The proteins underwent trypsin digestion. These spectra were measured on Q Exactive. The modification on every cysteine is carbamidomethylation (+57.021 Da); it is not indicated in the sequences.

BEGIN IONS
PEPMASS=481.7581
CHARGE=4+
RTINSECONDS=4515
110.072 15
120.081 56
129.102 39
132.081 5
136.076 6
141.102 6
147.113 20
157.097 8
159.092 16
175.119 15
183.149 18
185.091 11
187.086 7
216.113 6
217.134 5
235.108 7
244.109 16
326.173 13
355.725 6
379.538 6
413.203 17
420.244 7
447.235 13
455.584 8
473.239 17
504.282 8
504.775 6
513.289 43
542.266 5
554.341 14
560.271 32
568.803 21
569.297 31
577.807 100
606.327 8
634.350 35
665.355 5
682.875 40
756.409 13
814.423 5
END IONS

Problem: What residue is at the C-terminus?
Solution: R, arginine.

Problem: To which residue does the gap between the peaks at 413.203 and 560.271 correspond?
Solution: Gap of 147.068 observed, consistent with residue mass 147.068 for phenylalanine (F).

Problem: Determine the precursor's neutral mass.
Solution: M = (m/z − 1.00728) × 4 = 1923.003 Da.

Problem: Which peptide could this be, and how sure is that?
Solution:
1. SPLDFPIEWERPKPGR (0.99)

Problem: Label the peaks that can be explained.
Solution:
175.119 → y_1
554.341 → y_5
355.725 → y_6²⁺
420.244 → y_7²⁺
513.289 → y_8²⁺
577.807 → y_9²⁺
634.350 → y_10²⁺
682.875 → y_11²⁺
455.584 → y_11³⁺
756.409 → y_12²⁺
185.091 → b_2
413.203 → b_4
560.271 → b_5
504.282 → y_8-H2O²⁺
504.775 → y_8-NH3²⁺
568.803 → y_9-H2O²⁺
569.297 → y_9-NH3²⁺
542.266 → b_5-H2O
157.097 → a_2
326.173 → internal-PLD
473.239 → internal-PLDF
120.081 → immonium F
159.092 → immonium W

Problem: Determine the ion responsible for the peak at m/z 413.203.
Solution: The peak at m/z 413.203 belongs to b_4, i.e. the first 4 residues (SPLD), charge 1+.

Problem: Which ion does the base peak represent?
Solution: m/z 577.807 represents y_9²⁺, namely the last 9 residues (EWERPKPGR), charge 2+.

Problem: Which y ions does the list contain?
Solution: y1, y5, y6, y7, y8, y9, y10, y11 and y12.